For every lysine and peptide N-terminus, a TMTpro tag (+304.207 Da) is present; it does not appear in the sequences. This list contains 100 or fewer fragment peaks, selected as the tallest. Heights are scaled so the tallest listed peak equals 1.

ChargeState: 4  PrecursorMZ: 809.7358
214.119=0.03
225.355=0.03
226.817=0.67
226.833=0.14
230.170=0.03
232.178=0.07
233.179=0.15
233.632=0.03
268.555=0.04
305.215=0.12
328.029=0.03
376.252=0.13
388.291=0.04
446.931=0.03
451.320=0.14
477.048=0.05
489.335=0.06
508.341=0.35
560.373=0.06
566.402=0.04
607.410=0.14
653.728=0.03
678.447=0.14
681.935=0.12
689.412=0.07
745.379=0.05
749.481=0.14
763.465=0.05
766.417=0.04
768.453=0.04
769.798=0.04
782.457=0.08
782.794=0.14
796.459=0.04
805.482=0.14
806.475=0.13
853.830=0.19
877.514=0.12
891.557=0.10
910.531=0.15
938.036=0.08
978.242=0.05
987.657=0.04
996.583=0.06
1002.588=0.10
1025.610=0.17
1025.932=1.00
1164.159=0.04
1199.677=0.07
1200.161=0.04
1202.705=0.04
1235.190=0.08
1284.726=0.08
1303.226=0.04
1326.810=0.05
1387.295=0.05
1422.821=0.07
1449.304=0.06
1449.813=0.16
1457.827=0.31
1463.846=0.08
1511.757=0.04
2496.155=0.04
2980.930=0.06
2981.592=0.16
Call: AIAEQLKYTGNKDAAAAVGK
ID confidence: secure, 99%
Modifications: only the fixed ones
Molecular formula: C120[13C]28H247N29[15N]8O41
Share of listed intensity explained: 29%
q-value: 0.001
Marked peaks: 214.12 is AAA internal | 305.22 is tag ion | 376.25 is b1+ | 451.32 is y1+ | 489.34 is b2+ | 508.34 is y2+ | 560.37 is b3+ | 607.41 is y3+ | 678.45 is y4+ | 681.94 is b7++ | 689.41 is b4+ | 749.48 is y5+ | 763.47 is b8++ | 768.45 is y10-NH3++ | 782.46 is b13+++ | 782.79 is b13+++ M+1 | 805.48 is y11++ | 891.56 is y7+

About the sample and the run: The protease used was trypsin. Data were collected on Orbitrap Fusion Lumos.